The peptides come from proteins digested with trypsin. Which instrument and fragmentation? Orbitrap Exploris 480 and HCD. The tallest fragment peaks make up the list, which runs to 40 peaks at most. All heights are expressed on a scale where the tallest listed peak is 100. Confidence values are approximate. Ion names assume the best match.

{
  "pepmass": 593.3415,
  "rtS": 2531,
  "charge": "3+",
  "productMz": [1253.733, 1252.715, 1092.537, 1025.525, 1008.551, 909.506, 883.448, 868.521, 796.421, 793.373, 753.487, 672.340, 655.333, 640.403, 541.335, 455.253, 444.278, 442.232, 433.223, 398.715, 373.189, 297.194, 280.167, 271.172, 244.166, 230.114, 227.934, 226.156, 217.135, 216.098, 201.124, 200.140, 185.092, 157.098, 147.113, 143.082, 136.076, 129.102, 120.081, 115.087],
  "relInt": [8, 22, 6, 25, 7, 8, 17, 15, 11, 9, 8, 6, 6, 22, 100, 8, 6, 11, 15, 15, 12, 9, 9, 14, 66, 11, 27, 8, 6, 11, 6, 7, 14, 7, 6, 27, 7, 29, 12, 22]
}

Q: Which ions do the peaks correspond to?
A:
| m/z | ion |
|---|---|
| 115.087 | a2 |
| 129.102 | y1-H2O |
| 143.082 | b2 |
| 147.113 | y1 |
| 157.098 | internal SP-CO |
| 185.092 | internal SP |
| 200.140 | internal AK |
| 201.124 | internal SL |
| 226.156 | y2-H2O |
| 230.114 | b3 |
| 244.166 | y2 |
| 271.172 | y5 2+ |
| 297.194 | internal PAK |
| 444.278 | y4 |
| 541.335 | y5 |
| 640.403 | y6 |
| 753.487 | y7 |
| 868.521 | y8 |
| 1025.525 | b11 |
| 1252.715 | y12 |

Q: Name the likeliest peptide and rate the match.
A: AASPAKPSSLDLVPSLPK
Confidence: 99%
Could also be: none in contention

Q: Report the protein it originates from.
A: Synaptopodin isoform X1 (Synpo, A0AAX6R2Z1, Heterocephalus glaber), residues 840 to 857; it is shared, with other genes numbering 1.

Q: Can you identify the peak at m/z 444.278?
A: The signal at m/z 444.278 corresponds to y4, namely the last 4 residues (SLPK), charge 1+.

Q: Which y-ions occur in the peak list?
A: y1, y2, y4, y5, y6, y7, y8 and y12.